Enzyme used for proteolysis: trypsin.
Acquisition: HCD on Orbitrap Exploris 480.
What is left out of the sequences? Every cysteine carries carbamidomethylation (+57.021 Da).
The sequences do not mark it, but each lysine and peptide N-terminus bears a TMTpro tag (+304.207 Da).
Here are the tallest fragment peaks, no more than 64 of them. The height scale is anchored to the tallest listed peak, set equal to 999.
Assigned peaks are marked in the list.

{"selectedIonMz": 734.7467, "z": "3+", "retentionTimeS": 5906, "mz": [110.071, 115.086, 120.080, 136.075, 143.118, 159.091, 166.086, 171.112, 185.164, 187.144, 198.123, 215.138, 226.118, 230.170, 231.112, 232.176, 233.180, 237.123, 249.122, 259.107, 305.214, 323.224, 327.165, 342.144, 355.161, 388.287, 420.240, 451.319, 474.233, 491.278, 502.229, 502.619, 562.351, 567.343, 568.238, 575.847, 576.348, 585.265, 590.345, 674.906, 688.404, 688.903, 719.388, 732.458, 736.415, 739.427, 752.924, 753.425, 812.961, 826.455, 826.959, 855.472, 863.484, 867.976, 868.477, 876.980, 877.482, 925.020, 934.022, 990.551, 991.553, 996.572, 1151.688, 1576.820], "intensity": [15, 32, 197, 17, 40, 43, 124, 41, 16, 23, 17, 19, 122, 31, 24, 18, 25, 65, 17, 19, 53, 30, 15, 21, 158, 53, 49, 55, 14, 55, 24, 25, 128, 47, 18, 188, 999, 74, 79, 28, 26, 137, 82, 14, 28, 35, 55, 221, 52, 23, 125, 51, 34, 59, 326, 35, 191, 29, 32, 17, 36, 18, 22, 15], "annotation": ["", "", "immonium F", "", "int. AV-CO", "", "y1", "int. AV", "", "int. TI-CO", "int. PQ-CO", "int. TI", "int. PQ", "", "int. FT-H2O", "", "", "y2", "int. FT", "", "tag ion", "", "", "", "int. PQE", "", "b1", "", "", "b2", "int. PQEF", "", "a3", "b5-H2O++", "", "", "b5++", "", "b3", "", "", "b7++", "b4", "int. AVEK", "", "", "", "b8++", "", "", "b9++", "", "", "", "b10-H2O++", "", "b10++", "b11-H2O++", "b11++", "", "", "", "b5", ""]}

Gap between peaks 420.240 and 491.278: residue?
Observed difference: 71.038. Matching residue: alanine (A). Residue mass: 71.037.

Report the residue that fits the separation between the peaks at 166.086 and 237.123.
The observed gap, 71.037, agrees with the residue mass of alanine (A), 71.037.

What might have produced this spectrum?
DAVEKPQEFTIVAF
Match confidence: almost certain, 99%
Also possible: nothing close

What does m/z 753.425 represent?
The peak at m/z 753.425 belongs to b8++, i.e. the first 8 residues (DAVEKPQE), charge 2+.

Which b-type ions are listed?
b1, b2, b3, b4, b5, b7, b8, b9, b10 and b11.

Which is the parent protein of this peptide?
Apolipoprotein B-100 (APOB, P04114), residues 2044 to 2057.

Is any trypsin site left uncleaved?
None were missed.